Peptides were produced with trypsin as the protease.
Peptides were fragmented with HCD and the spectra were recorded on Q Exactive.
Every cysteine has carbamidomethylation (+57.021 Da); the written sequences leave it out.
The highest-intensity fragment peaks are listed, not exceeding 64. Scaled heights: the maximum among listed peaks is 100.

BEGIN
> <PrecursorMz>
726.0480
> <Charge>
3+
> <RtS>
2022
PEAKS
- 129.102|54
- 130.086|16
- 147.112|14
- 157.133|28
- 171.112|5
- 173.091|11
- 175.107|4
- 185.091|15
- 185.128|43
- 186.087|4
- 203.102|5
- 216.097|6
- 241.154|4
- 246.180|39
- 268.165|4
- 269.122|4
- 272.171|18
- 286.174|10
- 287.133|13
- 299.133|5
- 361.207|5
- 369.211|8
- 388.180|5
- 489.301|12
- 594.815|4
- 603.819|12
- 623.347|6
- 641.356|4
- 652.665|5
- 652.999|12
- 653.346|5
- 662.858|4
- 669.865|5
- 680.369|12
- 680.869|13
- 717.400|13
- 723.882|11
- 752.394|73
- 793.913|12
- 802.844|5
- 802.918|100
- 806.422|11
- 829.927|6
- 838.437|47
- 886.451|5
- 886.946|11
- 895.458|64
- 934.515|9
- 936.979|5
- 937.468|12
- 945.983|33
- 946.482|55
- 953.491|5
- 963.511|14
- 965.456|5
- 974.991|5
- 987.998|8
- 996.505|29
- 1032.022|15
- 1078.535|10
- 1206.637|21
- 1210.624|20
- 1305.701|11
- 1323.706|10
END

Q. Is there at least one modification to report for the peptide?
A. No, none to report.

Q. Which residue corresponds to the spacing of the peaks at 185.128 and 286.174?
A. The two peaks differ by 101.046; this matches threonine (T), residue mass 101.048.

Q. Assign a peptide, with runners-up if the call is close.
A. IATTNATGSNTSGTSASIIRPR
Est. probability: 99%
Alternative assignments: none in contention

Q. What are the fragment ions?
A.
157.133 a2
173.091 internal AT
175.107 internal TT-CO
185.091 internal TT-H2O
185.128 b2
186.087 internal NA
203.102 internal TT
216.097 internal TN
268.165 b3-H2O
269.122 internal TNA-H2O
272.171 y2
286.174 b3
287.133 internal TNA
369.211 b4-H2O
388.180 internal ATTN
623.347 y12++
680.369 y13++
680.869 y13++ M+1
723.882 y14++
752.394 y15++
793.913 y16-H2O++
802.918 y16++
829.927 y17-NH3++
838.437 y17++
886.451 y18-H2O++
886.946 y18-NH3++
895.458 y18++
936.979 y19-H2O++
937.468 y19-NH3++
945.983 y19++
946.482 y19++ M+1
987.998 y20-NH3++
996.505 y20++
1032.022 y21++